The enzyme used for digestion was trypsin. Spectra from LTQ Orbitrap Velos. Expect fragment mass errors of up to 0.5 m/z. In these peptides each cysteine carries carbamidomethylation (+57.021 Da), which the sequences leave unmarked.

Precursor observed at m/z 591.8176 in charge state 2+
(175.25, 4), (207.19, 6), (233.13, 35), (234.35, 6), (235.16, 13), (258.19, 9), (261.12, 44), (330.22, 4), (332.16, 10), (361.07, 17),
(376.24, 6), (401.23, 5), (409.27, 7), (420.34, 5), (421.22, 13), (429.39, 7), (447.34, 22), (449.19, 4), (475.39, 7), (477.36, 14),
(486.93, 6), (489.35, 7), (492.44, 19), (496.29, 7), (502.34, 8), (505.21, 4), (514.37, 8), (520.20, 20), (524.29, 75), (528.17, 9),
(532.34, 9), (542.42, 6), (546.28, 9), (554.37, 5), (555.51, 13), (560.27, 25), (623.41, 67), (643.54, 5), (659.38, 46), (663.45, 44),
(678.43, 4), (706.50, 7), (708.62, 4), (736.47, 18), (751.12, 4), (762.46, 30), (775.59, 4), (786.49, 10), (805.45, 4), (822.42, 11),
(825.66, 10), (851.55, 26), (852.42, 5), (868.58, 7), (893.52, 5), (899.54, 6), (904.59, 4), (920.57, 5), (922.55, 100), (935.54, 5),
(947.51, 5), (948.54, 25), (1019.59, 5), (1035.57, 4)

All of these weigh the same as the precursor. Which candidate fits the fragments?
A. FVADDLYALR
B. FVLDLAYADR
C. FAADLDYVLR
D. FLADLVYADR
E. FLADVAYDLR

Choose D, FLADLVYADR. Tally of matched b and y ions: 2 for A, 9 for B, 4 for C, 15 for D and 9 for E.

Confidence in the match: secure, 99%
Marked peaks: y_8+ = 922.55, y_4+ = 524.29, y_5+ = 623.41, b_6+ = 659.38, b_2+ = 261.12, a_2+ = 233.13, y_7+ = 851.55, b_5+ = 560.27, b_4+ = 447.34, y_6+ = 736.47, y_3+ = 361.07, b_7+ = 822.42, b_3+ = 332.16, a_5+ = 532.34, b_4-H2O+ = 429.39, b_5-H2O+ = 542.42, y_7+ 13C = 852.42, b_8+ = 893.52, y_1+ = 175.25, y_9+ = 1035.57, y_8-H2O+ = 904.59